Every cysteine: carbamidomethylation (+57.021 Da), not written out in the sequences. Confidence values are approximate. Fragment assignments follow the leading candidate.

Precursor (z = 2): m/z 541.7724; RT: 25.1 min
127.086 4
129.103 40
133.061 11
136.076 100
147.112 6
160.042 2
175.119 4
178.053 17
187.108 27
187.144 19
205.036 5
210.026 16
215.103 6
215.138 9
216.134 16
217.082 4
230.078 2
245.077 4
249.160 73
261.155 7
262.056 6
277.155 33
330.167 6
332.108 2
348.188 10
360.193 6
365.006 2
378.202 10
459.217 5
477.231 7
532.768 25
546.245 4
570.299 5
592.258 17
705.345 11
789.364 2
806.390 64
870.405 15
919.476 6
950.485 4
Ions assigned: 133.061 -> y1, 261.155 -> y2, 348.188 -> y3, 477.231 -> y4, 592.258 -> y5, 705.345 -> y6, 806.390 -> y7, 919.476 -> y8, 277.155 -> b2, 378.202 -> b3, 950.485 -> b8, 459.217 -> y4-H2O, 789.364 -> y7-NH3, 360.193 -> b3-H2O, 249.160 -> a2, 532.768 -> parent-H2O++, 187.144 -> internal-LT-CO, 215.138 -> internal-LT, 216.134 -> internal-SK, 217.082 -> internal-ES, 245.077 -> internal-DE, 330.167 -> internal-TLD, 332.108 -> internal-DES, 136.076 -> immonium Y
Candidate sequences: {"YLTLDESKN": "99%"}
Elemental formula: C47H75N11O18 | Theoretical neutral mass: 1081.5292 Da | Precursor error: +1.0 ppm | Explained intensity: 74% | Backbone bonds with an ion: 8 of 8 | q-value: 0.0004 | From protein: ATP synthase peripheral stalk subunit OSCP, mitochondrial (atp5po, Q54RA8) | Species: Dictyostelium discoideum | Measured neutral mass: 1081.530 Da

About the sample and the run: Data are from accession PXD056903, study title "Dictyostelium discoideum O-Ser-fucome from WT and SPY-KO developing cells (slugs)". In terms of species, the sample is from Dictyostelium discoideum. Recorded for this sample: strain: AX3; genotype: wild type; treatment: immunoprecipitation with anti-O-Ser-fucose antibody; extract: anti-FOS immunoprecipitate. For digestion, trypsin was used. The instrument in this experiment was Q Exactive Plus; ions were fragmented by HCD.